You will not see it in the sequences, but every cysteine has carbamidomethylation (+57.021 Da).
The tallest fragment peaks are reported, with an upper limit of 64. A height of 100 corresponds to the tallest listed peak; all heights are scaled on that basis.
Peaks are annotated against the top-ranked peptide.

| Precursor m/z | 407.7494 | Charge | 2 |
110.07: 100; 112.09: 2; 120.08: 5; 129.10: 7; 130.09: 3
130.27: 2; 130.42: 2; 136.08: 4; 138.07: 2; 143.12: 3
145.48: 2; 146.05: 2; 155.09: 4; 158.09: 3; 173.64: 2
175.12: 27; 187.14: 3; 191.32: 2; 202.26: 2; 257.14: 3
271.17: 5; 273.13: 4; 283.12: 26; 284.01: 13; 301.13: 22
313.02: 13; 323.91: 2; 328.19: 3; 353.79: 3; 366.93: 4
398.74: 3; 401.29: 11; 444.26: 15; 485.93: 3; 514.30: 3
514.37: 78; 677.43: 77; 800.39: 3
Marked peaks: 175.12 = y1 +R | 401.29 = y3 +LL | 514.37 = y4 +L | 677.43 = y5 +Y | 301.13 = b2 +HY | 158.09 = y1-NH3 | 271.17 = y2-NH3 | 283.12 = b2-H2O | 273.13 = a2 | 398.74 = precursor-H2O²⁺ | 110.07 = immonium H | 112.09 = immonium R-NH3 | 136.08 = immonium Y
Rank 1: HYLLLR
Estimated probability: 95%
Mods: none | Formula: C39H63N11O8 | Precursor mass error: -2.3 ppm | Explained intensity: 78% | Backbone bonds with an ion: 4 of 5 | From protein: Kinesin-like protein KIF1A (KIF1A, Q12756) | Order not fixed by the main ion series: none

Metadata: Organism of origin: Homo sapiens. Proteins were cut into peptides with trypsin. The technique used to fragment the peptides was HCD.